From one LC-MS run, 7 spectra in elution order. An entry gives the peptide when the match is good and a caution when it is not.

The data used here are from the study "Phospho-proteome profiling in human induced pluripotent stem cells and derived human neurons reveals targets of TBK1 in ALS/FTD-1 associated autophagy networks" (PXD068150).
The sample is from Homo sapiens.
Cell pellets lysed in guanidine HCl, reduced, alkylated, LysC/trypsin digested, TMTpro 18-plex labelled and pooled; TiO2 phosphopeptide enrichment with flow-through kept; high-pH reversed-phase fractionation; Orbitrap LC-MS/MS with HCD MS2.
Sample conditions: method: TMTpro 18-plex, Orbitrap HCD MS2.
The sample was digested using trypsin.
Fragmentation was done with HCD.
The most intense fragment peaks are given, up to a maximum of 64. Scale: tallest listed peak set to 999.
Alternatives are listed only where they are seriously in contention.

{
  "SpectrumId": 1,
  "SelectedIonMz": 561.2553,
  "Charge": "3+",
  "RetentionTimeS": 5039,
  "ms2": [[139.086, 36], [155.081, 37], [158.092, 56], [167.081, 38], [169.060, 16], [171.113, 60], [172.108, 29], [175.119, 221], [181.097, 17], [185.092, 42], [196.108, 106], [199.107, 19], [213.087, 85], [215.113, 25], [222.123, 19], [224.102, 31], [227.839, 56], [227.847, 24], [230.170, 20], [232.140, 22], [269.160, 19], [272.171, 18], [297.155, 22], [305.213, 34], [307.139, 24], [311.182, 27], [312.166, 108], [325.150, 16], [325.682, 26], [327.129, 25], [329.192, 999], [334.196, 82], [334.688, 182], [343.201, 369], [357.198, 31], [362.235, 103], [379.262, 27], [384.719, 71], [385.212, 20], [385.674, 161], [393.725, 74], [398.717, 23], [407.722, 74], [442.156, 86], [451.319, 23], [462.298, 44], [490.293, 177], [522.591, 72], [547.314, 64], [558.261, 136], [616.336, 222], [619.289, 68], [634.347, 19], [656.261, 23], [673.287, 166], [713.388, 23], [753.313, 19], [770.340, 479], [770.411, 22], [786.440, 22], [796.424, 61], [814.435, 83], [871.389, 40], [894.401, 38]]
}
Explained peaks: 175.119 (y1); 232.140 (y2); 329.192 (y3); 558.261 (y5); 673.287 (y6); 770.340 (y7); 385.674 (y7²⁺); 871.389 (y8); 362.235 (b1); 490.293 (b2); 547.314 (b3); 158.092 (y1-NH3); 215.113 (y2-NH3); 311.182 (y3-H2O); 312.166 (y3-NH3); 656.261 (y6-NH3); 753.313 (y7-NH3); 616.336 (b4-H3PO4); 713.388 (b5-H3PO4); 814.435 (b6-H3PO4); 894.401 (b6-H2O); 462.298 (a2); 155.081 (internal PG); 171.113 (internal PT-CO); 181.097 (internal PT-H2O); 185.092 (internal PD-CO); 199.107 (internal PT); 213.087 (internal PD); 327.129 (internal PDN); 442.156 (internal PDND); 305.213 (tag ion)
Top hit: [+304.2071]-GQGS[+79.9663]PTPDNDPGR (98%)
Bond coverage: 10 of 12 | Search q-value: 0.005 | Source protein: Zinc finger CCCH domain-containing protein 6 (ZC3H6, P61129) | Protein positions: 1155-1167

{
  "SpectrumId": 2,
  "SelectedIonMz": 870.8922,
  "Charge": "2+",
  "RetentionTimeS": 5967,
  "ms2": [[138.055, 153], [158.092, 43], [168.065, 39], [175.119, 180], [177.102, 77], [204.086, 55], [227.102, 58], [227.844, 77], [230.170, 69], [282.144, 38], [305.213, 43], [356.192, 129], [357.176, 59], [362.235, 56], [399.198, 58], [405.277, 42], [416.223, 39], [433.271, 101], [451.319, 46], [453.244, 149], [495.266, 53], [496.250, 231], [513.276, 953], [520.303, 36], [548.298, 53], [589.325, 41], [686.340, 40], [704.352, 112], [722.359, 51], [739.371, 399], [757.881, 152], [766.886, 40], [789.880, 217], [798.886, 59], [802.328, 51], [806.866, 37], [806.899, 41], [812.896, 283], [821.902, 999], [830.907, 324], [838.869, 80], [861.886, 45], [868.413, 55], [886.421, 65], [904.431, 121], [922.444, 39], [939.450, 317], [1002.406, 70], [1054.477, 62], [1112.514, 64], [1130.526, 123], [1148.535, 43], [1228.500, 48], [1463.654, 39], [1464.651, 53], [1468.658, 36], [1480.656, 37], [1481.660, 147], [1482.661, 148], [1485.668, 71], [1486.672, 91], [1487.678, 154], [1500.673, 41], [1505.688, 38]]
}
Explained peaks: 175.119 (y1); 416.223 (y4); 513.276 (y5); 739.371 (y7); 868.413 (y8); 939.450 (y9); 1054.477 (y10); 362.235 (b1); 433.271 (b2); 520.303 (b3); 802.328 (b5); 1002.406 (b7); 1228.500 (b9); 158.092 (y1-NH3); 399.198 (y4-NH3); 495.266 (y5-H2O); 496.250 (y5-NH3); 589.325 (b4-H3PO4); 704.352 (b5-H3PO4); 904.431 (b7-H3PO4); 1130.526 (b9-H3PO4); 405.277 (a2); 821.902 (parent-H3PO4²⁺); 861.886 (parent-H2O²⁺); 227.102 (internal EP); 282.144 (internal PPS); 305.213 (tag ion)
Top hit: [+304.2071]-GASS[+79.9663]DAEPEPPSGR (98%)
Bond coverage: 10 of 13 | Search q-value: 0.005 | Source protein: Structural maintenance of chromosomes protein 4 (SMC4, Q9NTJ3) | Protein positions: 25-38

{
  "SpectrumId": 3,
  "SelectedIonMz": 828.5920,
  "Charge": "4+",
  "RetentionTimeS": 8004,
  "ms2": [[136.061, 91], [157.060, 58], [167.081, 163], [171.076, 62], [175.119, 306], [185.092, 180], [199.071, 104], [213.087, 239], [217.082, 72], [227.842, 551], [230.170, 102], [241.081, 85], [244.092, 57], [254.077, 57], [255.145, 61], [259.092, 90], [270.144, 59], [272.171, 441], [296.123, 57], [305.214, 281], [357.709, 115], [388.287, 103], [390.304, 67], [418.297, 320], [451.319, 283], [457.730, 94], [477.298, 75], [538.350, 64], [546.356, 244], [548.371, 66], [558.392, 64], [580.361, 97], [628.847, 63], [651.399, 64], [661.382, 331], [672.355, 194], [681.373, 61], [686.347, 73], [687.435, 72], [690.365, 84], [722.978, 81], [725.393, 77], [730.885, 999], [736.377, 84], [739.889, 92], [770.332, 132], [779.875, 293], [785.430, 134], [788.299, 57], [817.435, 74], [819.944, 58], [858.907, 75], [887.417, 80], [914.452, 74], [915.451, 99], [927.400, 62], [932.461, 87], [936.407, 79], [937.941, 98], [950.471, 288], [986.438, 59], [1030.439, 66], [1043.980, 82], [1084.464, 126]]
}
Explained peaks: 175.119 (y1); 272.171 (y2); 770.332 (y6); 418.297 (b1); 546.356 (b2); 661.382 (b3); 1030.439 (b6); 255.145 (y2-NH3); 672.355 (y6-H3PO4); 986.438 (y18-H3PO4²⁺); 817.435 (b5-H3PO4); 932.461 (b6-H3PO4); 390.304 (a1); 305.214 (tag ion)
Top hit: [+304.2071]-LQDS[+79.9663]SDPDTGSEEEGSSRLS[+79.9663]PPHS[+79.9663]PR (15%) / [+304.2071]-LQDSS[+79.9663]DPDTGSEEEGSSRLS[+79.9663]PPHS[+79.9663]PR (15%) / [+304.2071]-LQDSSDPDTGSEEEGSS[+79.9663]RLS[+79.9663]PPHS[+79.9663]PR (10%) / [+304.2071]-LQDSSDPDTGSEEEGS[+79.9663]SRLS[+79.9663]PPHS[+79.9663]PR (10%)
Same sequence; the site is what is uncertain.

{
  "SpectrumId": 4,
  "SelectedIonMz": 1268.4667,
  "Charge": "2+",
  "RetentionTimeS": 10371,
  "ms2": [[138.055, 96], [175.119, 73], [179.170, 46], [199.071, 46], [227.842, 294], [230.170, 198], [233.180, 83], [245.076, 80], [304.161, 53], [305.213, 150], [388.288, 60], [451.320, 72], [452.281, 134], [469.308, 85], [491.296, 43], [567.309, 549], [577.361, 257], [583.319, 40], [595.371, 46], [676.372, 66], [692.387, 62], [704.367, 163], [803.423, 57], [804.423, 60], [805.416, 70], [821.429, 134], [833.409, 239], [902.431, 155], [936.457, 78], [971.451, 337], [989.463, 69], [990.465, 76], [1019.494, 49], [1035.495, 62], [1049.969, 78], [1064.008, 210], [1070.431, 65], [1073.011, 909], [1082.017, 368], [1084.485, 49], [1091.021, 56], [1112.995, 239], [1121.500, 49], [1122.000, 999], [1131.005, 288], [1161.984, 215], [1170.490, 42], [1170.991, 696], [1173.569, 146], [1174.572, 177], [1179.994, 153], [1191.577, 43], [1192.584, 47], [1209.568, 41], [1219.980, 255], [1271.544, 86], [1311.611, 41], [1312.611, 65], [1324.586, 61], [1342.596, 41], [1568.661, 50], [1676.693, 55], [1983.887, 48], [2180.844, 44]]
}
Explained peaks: 452.281 (b1); 567.309 (b2); 704.367 (b3); 833.409 (b4); 577.361 (y3-H3PO4); 692.387 (y4-H3PO4); 821.429 (y5-H3PO4); 936.457 (y6-H3PO4); 1271.544 (y9-H3PO4); 902.431 (b5-H3PO4); 676.372 (a3); 805.416 (a4); 305.213 (tag ion)
Top hit: [+304.2071]-FDHES[+79.9663]S[+79.9663]PGT[+79.9663]DEDK[+304.2071]S[+79.9663]G (95%)
Bond coverage: 4 of 14 | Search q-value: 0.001 | Source protein: Peptidyl-prolyl cis-trans isomerase G (PPIG, Q13427) | Protein positions: 740-754

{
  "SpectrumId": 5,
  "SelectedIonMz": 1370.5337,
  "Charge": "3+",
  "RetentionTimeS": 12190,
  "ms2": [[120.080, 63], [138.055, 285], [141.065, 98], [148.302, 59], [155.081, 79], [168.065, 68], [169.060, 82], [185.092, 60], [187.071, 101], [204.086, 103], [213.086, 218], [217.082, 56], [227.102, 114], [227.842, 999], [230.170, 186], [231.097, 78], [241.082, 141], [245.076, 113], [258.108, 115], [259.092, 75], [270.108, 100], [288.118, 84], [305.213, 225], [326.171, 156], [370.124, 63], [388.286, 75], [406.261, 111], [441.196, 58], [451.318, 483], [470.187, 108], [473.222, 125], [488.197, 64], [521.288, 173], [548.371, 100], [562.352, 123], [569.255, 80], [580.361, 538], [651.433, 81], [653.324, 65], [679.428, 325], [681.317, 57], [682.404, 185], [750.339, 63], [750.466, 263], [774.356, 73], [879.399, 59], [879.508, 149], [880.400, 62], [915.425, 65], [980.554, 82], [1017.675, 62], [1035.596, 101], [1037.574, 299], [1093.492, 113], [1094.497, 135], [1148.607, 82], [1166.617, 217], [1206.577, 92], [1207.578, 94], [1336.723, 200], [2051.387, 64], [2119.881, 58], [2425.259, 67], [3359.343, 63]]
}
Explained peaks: 451.318 (y1); 580.361 (y2); 679.428 (y3); 750.466 (y4); 879.508 (y5); 980.554 (y6); 1037.574 (y7); 1166.617 (y8); 1336.723 (y10); 406.261 (b1); 521.288 (b2); 681.317 (b3); 562.352 (y2-H2O); 1148.607 (y8-H2O); 750.339 (b4-H3PO4); 653.324 (a3); 258.108 (internal GEA); 270.108 (internal EGT-H2O); 288.118 (internal EGT); 305.213 (tag ion)
Top hit: [+304.2071]-TDC[+57.0215]S[+79.9663]DNS[+79.9663]DS[+79.9663]DNDEGTEGEATEGLEGTEAVEK[+304.2071] (30%) / [+304.2071]-TDC[+57.0215]S[+79.9663]DNS[+79.9663]DSDNDEGT[+79.9663]EGEATEGLEGTEAVEK[+304.2071] (15%) / [+304.2071]-TDC[+57.0215]S[+79.9663]DNSDS[+79.9663]DNDEGT[+79.9663]EGEATEGLEGTEAVEK[+304.2071] (10%) / [+304.2071]-TDC[+57.0215]S[+79.9663]DNS[+79.9663]DSDNDEGTEGEAT[+79.9663]EGLEGTEAVEK[+304.2071] (10%)
Same sequence; the site is what is uncertain.

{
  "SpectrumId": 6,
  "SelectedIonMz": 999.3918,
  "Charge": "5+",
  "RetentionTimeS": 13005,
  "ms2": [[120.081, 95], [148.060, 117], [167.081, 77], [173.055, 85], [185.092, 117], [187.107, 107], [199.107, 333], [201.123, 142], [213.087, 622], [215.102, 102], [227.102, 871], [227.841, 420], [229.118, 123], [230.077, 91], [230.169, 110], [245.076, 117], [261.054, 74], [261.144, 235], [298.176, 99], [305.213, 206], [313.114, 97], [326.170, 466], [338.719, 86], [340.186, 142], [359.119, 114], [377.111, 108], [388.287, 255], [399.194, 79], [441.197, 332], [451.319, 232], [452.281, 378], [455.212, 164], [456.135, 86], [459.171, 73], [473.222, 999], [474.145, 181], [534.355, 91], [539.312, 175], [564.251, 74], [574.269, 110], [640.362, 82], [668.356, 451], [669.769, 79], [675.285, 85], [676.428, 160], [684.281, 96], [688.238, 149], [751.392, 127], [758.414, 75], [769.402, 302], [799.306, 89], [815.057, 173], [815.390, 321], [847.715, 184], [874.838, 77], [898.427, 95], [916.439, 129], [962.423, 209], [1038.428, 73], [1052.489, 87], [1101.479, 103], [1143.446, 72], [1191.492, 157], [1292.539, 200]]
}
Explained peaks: 148.060 (y1); 261.144 (y2); 473.222 (y4); 452.281 (b1); 539.312 (b2); 668.356 (b3); 815.390 (b4); 455.212 (y4-H2O); 751.392 (b4-CH4SO); 640.362 (a3); 230.077 (internal GGD); 326.170 (internal DLP); 340.186 (internal LPE); 359.119 (internal GGDE); 441.197 (internal PEVD); 459.171 (internal DEDV); 120.081 (immonium F); 305.213 (tag ion)
Top hit: [+304.2071]-FSEM[+15.9949]MNN[+0.9840]MGGDEDVDLPEVDGADDDS[+79.9663]QDS[+79.9663]DDEK[+304.2071]MPDLE isolated at M+1 (30%) / [+304.2071]-FSEM[+15.9949]MN[+0.9840]NMGGDEDVDLPEVDGADDDS[+79.9663]QDS[+79.9663]DDEK[+304.2071]MPDLE isolated at M+1 (25%) / [+304.2071]-FSEM[+15.9949]MNNMGGDEDVDLPEVDGADDDS[+79.9663]Q[+0.9840]DS[+79.9663]DDEK[+304.2071]MPDLE isolated at M+1 (5%)

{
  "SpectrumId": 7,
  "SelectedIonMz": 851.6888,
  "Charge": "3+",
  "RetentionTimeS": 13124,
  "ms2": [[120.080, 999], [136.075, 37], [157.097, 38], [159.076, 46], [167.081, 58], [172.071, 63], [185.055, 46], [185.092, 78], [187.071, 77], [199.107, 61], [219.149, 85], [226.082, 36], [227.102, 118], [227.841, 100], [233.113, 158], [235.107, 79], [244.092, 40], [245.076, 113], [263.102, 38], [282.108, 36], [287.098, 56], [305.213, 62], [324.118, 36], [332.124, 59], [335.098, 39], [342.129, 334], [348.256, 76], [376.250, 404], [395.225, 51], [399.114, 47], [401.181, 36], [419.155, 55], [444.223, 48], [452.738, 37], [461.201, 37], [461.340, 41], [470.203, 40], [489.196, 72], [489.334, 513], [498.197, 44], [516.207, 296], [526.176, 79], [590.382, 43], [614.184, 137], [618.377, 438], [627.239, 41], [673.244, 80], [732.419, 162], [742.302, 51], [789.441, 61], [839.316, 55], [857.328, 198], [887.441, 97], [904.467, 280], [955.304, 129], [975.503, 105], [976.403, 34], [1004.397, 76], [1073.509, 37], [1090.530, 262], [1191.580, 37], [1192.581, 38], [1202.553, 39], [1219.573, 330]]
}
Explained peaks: 233.113 (y2); 376.250 (b1); 489.334 (b2); 618.377 (b3); 732.419 (b4); 789.441 (b5); 904.467 (b6); 975.503 (b7); 1090.530 (b8); 1219.573 (b9); 887.441 (b6-NH3); 1073.509 (b8-NH3); 1202.553 (b9-NH3); 348.256 (a1); 461.340 (a2); 590.382 (a3); 1191.580 (a9); 157.097 (internal PS-CO); 159.076 (internal DA-CO); 167.081 (internal PS-H2O); 172.071 (internal NG); 185.092 (internal PS); 187.071 (internal DA); 199.107 (internal EP-CO); 226.082 (internal EN-H2O); 227.102 (internal EP); 235.107 (internal SF); 244.092 (internal EN); 245.076 (internal DE); 263.102 (internal DF); 287.098 (internal NGD); 324.118 (internal DEP-H2O); 342.129 (internal DEP); 461.201 (internal EPSF); 489.196 (internal PEDF); 614.184 (internal PSFS[+79.9663]D); 120.080 (immonium F); 305.213 (tag ion); 1192.581 (a9 isotope)
Top hit: [+304.2071]-ALENGDADEPSFS[+79.9663]DPEDFVD (50%) / [+304.2071]-ALENGDADEPS[+79.9663]FSDPEDFVD (50%)
Same sequence; the site is what is uncertain.
Source protein: Eukaryotic translation initiation factor 3 subunit B (EIF3B, P55884) | Protein positions: 142-161